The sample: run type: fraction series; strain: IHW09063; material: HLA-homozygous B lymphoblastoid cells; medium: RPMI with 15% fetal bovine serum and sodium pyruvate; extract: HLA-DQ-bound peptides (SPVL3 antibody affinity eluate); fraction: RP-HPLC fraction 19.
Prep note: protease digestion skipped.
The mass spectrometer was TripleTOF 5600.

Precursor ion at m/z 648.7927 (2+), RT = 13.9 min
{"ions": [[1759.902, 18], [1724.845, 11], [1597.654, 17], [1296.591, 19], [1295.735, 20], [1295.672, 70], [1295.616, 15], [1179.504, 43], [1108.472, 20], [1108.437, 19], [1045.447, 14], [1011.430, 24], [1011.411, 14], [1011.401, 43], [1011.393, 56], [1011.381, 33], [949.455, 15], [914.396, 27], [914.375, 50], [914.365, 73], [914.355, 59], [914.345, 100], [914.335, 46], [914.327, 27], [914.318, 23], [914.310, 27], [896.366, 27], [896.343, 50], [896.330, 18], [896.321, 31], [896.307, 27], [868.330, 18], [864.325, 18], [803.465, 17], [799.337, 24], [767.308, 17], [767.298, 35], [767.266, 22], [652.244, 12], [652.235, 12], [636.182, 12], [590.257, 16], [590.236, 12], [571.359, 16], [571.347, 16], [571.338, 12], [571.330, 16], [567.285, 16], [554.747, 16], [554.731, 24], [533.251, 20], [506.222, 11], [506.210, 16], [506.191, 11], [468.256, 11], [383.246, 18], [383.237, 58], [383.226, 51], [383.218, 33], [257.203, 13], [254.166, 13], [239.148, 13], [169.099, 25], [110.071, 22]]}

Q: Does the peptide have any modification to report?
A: No, none to report.

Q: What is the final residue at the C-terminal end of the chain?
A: Valine (V).

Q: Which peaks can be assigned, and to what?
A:
110.071  imm(H)
383.226  y4
506.210  b9 2+
554.731  b10 2+
567.285  b5
590.257  b11 2+
652.244  b6-H2O
799.337  b7
896.330  b8-H2O
914.345  b8
1011.401  b9
1108.437  b10
1179.504  b11
1296.591  parent

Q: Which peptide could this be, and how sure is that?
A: FPNHACEDPPAV
Estimated confidence: 0.99

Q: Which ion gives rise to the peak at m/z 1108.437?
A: The signal at m/z 1108.437 is annotated b10: the first 10 residues (FPNHACEDPP), charge 1+.

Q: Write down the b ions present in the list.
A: b5, b7, b8, b9, b10 and b11.

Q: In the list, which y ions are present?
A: y4.